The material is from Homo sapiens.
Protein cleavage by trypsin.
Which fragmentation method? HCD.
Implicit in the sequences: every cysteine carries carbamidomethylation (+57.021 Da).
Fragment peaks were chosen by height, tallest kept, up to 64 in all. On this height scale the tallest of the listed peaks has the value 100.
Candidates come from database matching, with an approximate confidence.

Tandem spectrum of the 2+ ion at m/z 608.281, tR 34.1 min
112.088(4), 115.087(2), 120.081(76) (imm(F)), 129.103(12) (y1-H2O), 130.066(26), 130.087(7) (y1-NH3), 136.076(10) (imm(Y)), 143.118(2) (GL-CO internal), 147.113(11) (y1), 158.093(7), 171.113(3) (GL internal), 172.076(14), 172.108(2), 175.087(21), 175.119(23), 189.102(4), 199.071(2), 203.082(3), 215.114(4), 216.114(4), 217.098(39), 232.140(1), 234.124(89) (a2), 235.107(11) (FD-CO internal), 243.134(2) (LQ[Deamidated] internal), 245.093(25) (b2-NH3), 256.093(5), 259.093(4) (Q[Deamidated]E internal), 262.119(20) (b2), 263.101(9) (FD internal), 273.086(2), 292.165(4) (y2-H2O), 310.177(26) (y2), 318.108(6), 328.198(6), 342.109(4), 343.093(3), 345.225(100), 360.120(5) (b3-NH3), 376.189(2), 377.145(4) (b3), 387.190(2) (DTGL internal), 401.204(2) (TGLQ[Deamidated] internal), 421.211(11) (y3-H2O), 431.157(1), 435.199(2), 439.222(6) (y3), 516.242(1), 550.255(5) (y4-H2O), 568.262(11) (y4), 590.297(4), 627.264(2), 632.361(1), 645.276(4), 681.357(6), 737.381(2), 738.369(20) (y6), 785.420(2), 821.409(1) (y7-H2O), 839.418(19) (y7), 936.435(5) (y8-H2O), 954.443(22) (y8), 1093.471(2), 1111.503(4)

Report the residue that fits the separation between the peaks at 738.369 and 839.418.
The gap is 101.049, which matches threonine (T), residue mass 101.048.

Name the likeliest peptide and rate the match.
  NFDTGLQ[Deamidated]EYK 0.99

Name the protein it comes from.
Occludin (OCLN, Q16625), residues 435 to 444.

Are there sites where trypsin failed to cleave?
None.

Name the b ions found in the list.
b2 and b3.